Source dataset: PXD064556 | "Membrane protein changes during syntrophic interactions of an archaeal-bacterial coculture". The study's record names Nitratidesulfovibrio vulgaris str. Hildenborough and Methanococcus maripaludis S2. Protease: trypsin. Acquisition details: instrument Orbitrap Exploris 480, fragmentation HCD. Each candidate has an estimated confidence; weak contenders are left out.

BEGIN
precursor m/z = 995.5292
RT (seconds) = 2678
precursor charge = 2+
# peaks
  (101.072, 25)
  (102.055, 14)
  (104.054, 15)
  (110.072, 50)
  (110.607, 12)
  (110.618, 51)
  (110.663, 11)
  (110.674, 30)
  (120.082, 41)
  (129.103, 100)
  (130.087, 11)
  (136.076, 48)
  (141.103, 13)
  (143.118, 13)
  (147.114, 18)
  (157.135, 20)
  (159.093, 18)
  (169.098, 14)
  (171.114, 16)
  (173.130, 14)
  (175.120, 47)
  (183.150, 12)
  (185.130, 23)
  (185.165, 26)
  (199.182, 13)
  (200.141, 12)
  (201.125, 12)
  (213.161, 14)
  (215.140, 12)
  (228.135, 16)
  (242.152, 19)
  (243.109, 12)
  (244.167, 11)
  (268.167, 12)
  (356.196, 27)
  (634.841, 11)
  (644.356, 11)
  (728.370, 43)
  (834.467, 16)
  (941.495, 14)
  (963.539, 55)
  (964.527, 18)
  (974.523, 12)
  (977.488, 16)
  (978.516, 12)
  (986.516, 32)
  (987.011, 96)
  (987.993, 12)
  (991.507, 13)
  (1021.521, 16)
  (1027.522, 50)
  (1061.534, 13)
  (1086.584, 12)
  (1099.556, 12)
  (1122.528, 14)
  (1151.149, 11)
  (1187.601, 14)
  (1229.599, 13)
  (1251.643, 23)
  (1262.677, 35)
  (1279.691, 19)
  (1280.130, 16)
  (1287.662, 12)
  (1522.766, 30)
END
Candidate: RLGSAQDIADAVAFLASER
How sure: 60%
Could also be: -
Observed mass: 1989.044 Da
Fragment annotation: {"101.072": "imm(Q)", "102.055": "imm(E)", "120.082": "imm(F)", "175.120": "y(1)", "242.152": "int. AVA", "634.841": "b(13) 2+", "728.370": "b(7)", "963.539": "y(9)", "986.516": "prec-H2O 2+", "987.011": "prec-NH3 2+", "1027.522": "b(10)", "1061.534": "y(10)-NH3", "1251.643": "b(13)-NH3", "1262.677": "y(12)"}